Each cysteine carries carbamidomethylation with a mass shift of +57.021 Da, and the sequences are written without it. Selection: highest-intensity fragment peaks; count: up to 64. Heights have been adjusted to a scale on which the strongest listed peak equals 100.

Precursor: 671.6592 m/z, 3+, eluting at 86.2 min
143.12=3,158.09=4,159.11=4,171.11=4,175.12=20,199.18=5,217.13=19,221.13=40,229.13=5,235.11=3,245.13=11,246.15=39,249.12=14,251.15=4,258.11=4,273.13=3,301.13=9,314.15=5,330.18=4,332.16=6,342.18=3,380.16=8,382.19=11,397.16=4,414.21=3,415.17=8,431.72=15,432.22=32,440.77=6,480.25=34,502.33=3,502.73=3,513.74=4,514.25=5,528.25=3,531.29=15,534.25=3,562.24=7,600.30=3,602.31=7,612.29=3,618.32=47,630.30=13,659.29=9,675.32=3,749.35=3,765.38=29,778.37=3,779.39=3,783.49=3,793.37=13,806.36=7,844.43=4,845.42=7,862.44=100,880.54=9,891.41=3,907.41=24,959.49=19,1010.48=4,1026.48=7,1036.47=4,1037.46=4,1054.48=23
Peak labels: y(1) = 175.12; y(2) = 246.15; y(4) = 432.22; y(5) = 531.29; y(6) = 618.32; y(7) = 765.38; y(8) = 862.44; y(8)^2 = 431.72; y(9) = 959.49; y(9)^2 = 480.25; b(2) = 249.12; b(3) = 380.16; b(5) = 630.30; b(6) = 793.37; b(7) = 907.41; b(8) = 1054.48; y(1)-NH3 = 158.09; y(2)-NH3 = 229.13; y(6)-H2O = 600.30; y(8)-H2O = 844.43; b(5)-H2O = 612.29; b(8)-H2O = 1036.47; b(8)-NH3 = 1037.46; a(2) = 221.13; a(5) = 602.31; a(8) = 1026.48; internal-FP-CO = 217.13; internal-FS = 235.11; internal-FP = 245.13; internal-LH = 251.15; internal-GEA = 258.11; internal-HY-CO = 273.13; internal-HY = 301.13; internal-PFS-H2O = 314.15; internal-PFS = 332.16; internal-FPP = 342.18; internal-MLH = 382.19; internal-LHY = 414.21; internal-HYN = 415.17; internal-LHYN = 528.25; internal-HYNF = 562.24
Match: TFMLHYNFPPFSVGEAR
Certainty: confident
Lower-ranked matches: none
Mods: none
Theoretical neutral mass: 2011.9615 Da
Mass error: -2.8 ppm
Intensity explained: 86%
Bond coverage: 13 of 16
Source protein: Polyribonucleotide nucleotidyltransferase (pnp, A0A0K2GJQ2)
Position in protein: 373-389
Observed mass: 2011.956 Da
Stretches of unproven order: T1-F2, L4-H5, G14-E15

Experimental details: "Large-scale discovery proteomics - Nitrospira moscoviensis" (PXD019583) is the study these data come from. The sample material stems from Nitrospira moscoviensis. Sample conditions: run type: fraction series; strain: M-1; genome: NZ_CP011801.1; material: cells; medium: NOB mineral salts medium with nitrite; setting: membrane bioreactor, steady state; extract: soluble protein fraction, high pH reversed-phase fractionated; fraction: high pH fraction 8. Protein cleavage by trypsin. Instrument = Q Exactive.